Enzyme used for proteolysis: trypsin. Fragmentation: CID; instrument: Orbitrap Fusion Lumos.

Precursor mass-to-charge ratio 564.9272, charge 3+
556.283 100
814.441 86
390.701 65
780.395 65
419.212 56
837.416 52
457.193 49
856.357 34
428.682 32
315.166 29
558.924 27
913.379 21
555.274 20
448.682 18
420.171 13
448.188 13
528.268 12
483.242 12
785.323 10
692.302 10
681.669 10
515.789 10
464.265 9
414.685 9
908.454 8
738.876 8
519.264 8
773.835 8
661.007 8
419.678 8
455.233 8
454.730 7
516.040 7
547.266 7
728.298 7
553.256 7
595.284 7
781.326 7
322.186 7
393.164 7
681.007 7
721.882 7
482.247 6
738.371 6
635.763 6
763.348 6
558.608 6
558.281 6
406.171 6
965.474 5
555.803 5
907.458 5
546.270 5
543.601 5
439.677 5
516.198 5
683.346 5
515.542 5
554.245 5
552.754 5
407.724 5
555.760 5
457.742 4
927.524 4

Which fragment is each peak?
390.701: y6^2+, 393.164: b7^2+, 419.212: y7^2+, 419.678: b8-H2O^2+, 420.171: b8-NH3^2+, 428.682: b8^2+, 448.188: b9-H2O^2+, 448.682: b9-NH3^2+, 454.730: y8^2+, 455.233: y8^2+ 13C, 457.193: b9^2+, 483.242: y9^2+, 558.924: prec-H2O^3+, 635.763: b12^2+, 683.346: y5, 692.302: b13^2+, 728.298: b6, 773.835: b14^2+, 780.395: y6, 785.323: b7, 837.416: y7, 856.357: b8, 908.454: y8, 913.379: b9, 965.474: y9

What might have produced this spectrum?
1. AFHDQEGAGPMEIYK (confidence 0.99)

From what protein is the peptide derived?
DNA (cytosine-5)-methyltransferase 3-like (Dnmt3l, Q9CWR8), residues 200 to 214.

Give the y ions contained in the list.
y5, y6, y7, y8 and y9.

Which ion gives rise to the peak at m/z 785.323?
That's b7 at m/z 785.323, in other words the first 7 residues (AFHDQEG), charge 1+.